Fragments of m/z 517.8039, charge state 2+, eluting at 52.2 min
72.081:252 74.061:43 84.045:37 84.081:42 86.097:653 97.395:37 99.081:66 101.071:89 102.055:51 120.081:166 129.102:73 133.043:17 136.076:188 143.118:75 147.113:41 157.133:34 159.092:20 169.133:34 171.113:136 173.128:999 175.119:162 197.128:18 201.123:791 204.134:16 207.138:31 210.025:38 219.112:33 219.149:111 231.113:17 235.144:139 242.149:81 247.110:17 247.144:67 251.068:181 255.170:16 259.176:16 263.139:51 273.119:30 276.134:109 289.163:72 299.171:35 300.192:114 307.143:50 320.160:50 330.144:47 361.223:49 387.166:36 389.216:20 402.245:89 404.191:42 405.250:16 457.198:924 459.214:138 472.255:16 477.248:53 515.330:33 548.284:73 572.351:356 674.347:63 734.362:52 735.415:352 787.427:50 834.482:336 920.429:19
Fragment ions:
mz,ion
175.119,y1 +R
289.163,y3 +GG
402.245,y4 +I
515.330,y5 +I
572.351,y6 +G
735.415,y7 +Y
834.482,y8 +V
201.123,b2 +TV
300.192,b3 +V
74.061,a1
173.128,a2
143.118,int. GI-CO
171.113,int. GI
235.144,int. VY-CO
263.139,int. VY
320.160,int. VYG
72.081,imm V
86.097,imm L/I
136.076,imm Y
Likeliest peptide: TVVYGIIGGR [high, 99%]
Theoretical neutral mass: 1033.5920 Da; Error: +1.2 ppm; Share of listed intensity explained: 61%; Cleavages seen: 7 of 9; Protein: MD-2-related lipid-recognition domain-containing protein (PLOB_00027105, A0ABN8RT00); Species: Porites lobata; Measured neutral mass: 1033.593 Da; Order taken from the database: T1-V2

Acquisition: The sample was prepared from Porites lobata. Conditions of this sample: material: coral fragment; extract: host S9 post-mitochondrial protein fraction, tryptic digest. Proteins were cut into peptides with trypsin. Acquisition: HCD on Q Exactive.